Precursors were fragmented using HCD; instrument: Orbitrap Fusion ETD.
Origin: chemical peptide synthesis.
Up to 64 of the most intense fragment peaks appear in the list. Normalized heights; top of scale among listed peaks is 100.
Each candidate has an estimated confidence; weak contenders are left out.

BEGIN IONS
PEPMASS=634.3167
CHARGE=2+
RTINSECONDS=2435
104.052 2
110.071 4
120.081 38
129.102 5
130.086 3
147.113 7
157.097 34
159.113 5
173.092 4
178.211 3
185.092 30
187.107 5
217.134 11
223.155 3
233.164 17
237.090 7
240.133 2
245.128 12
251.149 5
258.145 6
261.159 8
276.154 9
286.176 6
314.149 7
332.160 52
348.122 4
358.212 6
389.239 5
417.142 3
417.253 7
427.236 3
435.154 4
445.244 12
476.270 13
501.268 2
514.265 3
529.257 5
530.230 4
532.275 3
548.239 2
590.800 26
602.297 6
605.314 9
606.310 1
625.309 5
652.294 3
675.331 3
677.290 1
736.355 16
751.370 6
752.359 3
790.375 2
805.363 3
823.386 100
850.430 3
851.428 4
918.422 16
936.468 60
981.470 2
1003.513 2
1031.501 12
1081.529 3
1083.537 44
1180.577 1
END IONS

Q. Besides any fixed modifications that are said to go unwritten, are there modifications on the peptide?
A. No, none to report.

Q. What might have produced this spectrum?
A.
1) SPFLSMESIEK	99%

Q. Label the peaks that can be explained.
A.
104.05,imm M
120.08,imm F
129.10,y1-H2O
130.09,y1-NH3
147.11,y1
157.10,a2
185.09,b2
217.13,PF-CO internal
233.16,FL-CO internal
245.13,PF internal
258.15,y2-H2O
261.16,FL internal
276.15,y2
314.15,b3-H2O
332.16,b3
348.12,SME internal
358.21,PFL internal
389.24,y3
417.25,a4
427.24,b4-H2O
435.15,SMES internal
445.24,b4
476.27,y4
514.27,b5-H2O
532.28,b5
590.80,y10(2+)
605.31,y5
606.31,y5 M+1
625.31,precursor-H2O(2+)
736.36,y6
823.39,y7
936.47,y8
1083.54,y9
Further peaks fit a co-eluting peptide: SVVMVVFDNEK, 2+, precursor 633.82. Ions: b2 187.11, b3 286.18, y5 652.29, y6 751.37, y7 850.43, y8 981.47